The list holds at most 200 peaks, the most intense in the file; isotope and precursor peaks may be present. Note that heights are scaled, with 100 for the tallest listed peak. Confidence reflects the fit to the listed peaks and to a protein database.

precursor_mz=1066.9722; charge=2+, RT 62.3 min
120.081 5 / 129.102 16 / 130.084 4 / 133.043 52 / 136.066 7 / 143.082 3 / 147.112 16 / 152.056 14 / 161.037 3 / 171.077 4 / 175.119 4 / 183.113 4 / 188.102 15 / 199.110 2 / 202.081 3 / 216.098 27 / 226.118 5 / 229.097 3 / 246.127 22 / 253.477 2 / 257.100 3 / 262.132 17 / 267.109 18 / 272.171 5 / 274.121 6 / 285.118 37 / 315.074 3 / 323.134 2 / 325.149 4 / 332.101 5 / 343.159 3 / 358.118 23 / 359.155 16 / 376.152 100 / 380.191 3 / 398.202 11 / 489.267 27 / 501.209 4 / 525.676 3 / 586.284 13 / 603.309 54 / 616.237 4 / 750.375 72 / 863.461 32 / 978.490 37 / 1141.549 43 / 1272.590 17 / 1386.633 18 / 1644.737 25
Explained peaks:
120.081	imm(F)
129.102	y1-H2O
130.084	y1-NH3
133.043	imm(C(cam))
147.112	y1
188.102	a2
202.081	SN internal
216.098	b2
246.127	C[Carbamidomethyl]L-CO internal
274.121	C[Carbamidomethyl]L internal
343.159	LND internal
358.118	b3-H2O
359.155	y3-NH3
489.267	y4
586.284	y5-NH3
603.309	y5
616.237	b6-NH3
750.375	y6
863.461	y7
978.490	y8
1141.549	y9
1272.590	y10
1386.633	y11
1644.737	y14
Assignment: NTC[Carbamidomethyl]LGSNNMYDIFNLNDK
How sure: almost certain
Modified residues: carbamidomethylation on C3
Elemental formula: C89H137N25O32S2
Theoretical neutral mass: 2131.9303 Da
Share of listed intensity explained: 68%
Backbone bonds with an ion: 11 of 17
From protein: Adhesion G protein-coupled receptor G3 (ADGRG3, Q86Y34)
Residues: 30-47
Taxon: Homo sapiens
Measured neutral mass: 2131.930 Da
Order not fixed by the main ion series: N1-T2, C3-L4, G5-N7, L15-D17

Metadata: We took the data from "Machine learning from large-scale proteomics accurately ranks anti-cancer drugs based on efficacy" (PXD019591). Derived from Homo sapiens. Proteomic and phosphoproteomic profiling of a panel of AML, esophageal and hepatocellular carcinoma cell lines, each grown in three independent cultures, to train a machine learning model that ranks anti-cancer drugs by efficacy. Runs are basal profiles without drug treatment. Digestion protease: trypsin. Instrument = Q Exactive Plus.